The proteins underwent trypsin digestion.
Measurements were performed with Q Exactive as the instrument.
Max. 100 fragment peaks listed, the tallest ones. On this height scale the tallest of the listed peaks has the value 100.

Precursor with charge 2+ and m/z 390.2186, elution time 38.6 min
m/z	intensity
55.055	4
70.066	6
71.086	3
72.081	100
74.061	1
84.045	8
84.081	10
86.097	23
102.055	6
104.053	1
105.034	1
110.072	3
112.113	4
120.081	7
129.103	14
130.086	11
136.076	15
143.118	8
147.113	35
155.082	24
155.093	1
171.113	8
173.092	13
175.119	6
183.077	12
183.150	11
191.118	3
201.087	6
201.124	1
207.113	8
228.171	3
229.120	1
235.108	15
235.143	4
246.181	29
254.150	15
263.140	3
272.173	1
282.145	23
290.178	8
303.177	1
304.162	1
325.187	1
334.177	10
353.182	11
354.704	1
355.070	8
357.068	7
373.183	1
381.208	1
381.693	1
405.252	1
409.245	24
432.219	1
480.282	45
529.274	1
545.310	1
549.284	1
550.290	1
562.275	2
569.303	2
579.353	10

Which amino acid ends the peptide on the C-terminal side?
Lysine, symbol K.

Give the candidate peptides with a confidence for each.
EAVAYVK
Certainty: confident

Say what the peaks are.
- 72.08: imm. V
- 84.05: imm. E-H2O
- 84.08: imm. K-NH3
- 102.06: a(1)
- 129.10: y(1)-H2O
- 130.09: y(1)-NH3
- 136.08: imm. Y
- 143.12: internal AV-CO
- 147.11: y(1)
- 171.11: internal AV
- 173.09: a(2)
- 183.08: b(2)-H2O
- 201.09: b(2)
- 207.11: internal AY-CO
- 228.17: y(2)-H2O
- 235.11: internal AY
- 235.14: internal YV-CO
- 246.18: y(2)
- 263.14: internal YV
- 282.15: b(3)-H2O
- 290.18: y(5)++
- 334.18: internal VAY
- 353.18: b(4)-H2O
- 409.25: y(3)
- 480.28: y(4)
- 579.35: y(5)